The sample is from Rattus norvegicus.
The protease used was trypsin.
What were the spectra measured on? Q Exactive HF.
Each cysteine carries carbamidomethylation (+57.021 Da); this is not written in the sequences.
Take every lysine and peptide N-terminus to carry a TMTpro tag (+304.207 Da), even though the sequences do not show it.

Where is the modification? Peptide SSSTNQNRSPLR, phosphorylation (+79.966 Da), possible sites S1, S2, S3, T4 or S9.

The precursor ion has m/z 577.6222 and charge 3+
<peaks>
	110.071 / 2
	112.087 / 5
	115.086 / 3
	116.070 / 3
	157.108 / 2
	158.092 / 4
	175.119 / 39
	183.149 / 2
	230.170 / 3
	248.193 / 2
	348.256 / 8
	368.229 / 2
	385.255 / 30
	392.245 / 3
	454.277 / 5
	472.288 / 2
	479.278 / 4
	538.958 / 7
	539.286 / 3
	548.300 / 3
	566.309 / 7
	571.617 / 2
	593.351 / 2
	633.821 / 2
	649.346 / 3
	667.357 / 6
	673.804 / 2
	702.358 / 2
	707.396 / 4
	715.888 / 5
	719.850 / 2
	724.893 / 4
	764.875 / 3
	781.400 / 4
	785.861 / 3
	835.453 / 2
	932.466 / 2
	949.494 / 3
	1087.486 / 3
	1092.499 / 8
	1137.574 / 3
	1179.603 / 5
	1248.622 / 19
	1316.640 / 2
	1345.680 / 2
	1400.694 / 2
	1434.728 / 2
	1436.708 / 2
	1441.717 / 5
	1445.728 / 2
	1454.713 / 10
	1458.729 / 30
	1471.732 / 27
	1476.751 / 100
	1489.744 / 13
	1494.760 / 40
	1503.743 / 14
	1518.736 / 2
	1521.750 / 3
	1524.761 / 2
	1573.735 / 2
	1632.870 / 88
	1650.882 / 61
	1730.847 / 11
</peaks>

SSSTNQNRS[Phospho]PLR, with S9 as the site. Putting the modification on S9 matches b4+ at 667.357, b5+ at 781.400 and b8+ at 1179.603; putting it on T4 does not. Supporting ion data: b3+ at 566.309, b4+ at 667.357 and b8+ at 1179.603. Fit: S9, not S3. Checked against b3+ at 566.309, b4+ at 667.357 and b8+ at 1179.603: S9 fits, no fit for S2.

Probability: 99%
Peak identities:
- 112.087: imm. R-NH3
- 157.108: y1-H2O+
- 158.092: y1-NH3+
- 175.119: y1+
- 368.229: y3-NH3+
- 385.255: y3+
- 392.245: b1+
- 454.277: y4-H3PO4+
- 479.278: b2+
- 548.300: b3-H2O+
- 566.309: b3+
- 571.617: precursor-H2O+++
- 649.346: b4-H2O+
- 667.357: b4+
- 673.804: b9++
- 781.400: b5+
- 1179.603: b8+
- 1248.622: b9-H3PO4+
- 1345.680: b10-H3PO4+
- 1730.847: precursor+